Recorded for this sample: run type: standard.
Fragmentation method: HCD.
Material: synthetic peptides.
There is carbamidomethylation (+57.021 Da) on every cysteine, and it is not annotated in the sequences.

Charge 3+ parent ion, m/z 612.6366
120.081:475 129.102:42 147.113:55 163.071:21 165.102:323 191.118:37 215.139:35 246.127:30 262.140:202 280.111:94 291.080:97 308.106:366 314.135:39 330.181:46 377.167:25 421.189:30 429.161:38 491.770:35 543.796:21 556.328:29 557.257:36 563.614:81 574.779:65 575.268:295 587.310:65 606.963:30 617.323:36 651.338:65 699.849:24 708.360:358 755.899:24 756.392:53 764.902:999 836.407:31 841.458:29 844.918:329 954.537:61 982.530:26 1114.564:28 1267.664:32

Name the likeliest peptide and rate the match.
  FCLNQSLREIPTDDK (prob. 99%)

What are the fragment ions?
Imm-F (120.081) | y1-H2O (129.102) | y1 (147.113) | y2 (262.140) | a2 (280.111) | b2 (308.106) | int PTD (314.135) | y3 (377.167) | b3 (421.189) | int PTDD (429.161) | y9++ (543.796) | y5-H2O (557.257) | y14+++ (563.614) | b9++ (574.779) | y5 (575.268) | y10++ (587.310) | parent-NH3+++ (606.963) | y11++ (651.338) | y12-NH3++ (699.849) | y12++ (708.360) | y13-H2O++ (755.899) | y13-NH3++ (756.392) | y13++ (764.902) | y14++ (844.918)